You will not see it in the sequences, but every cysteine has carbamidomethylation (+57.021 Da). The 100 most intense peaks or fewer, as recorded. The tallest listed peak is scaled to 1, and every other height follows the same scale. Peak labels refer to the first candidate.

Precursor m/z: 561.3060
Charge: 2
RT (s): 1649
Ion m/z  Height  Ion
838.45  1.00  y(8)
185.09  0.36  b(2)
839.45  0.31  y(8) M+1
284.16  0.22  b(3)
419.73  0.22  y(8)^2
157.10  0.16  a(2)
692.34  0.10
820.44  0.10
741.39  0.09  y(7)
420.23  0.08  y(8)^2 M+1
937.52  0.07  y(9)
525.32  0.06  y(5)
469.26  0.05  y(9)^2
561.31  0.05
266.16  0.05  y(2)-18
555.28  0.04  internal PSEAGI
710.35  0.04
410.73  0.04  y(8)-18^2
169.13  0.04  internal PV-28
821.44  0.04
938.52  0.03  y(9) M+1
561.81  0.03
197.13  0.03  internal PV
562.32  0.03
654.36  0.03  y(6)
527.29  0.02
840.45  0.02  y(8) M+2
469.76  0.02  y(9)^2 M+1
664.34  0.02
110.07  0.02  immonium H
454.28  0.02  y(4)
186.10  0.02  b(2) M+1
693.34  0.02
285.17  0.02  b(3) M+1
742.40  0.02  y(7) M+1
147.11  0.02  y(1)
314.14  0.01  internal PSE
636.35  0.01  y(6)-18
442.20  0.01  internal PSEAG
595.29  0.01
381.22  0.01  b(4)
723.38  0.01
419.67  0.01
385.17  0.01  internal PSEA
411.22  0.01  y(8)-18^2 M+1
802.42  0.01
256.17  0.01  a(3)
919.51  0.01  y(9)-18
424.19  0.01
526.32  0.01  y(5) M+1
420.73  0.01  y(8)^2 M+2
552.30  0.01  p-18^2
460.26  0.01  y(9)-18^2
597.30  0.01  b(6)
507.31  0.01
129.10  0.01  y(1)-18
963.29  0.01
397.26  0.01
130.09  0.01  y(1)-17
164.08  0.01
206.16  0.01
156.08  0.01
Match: SPVPSEAGIHK
Certainty: 99%
Mods: none
Chemical formula: C49H80N14O16
Mass error: +8.7 ppm
Share of listed intensity explained: 86%
Observed mass: 1120.597 Da
Order not fixed by the main ion series: S1-P2, G8-H10

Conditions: Sample from Homo sapiens. The technique used to fragment the peptides was HCD.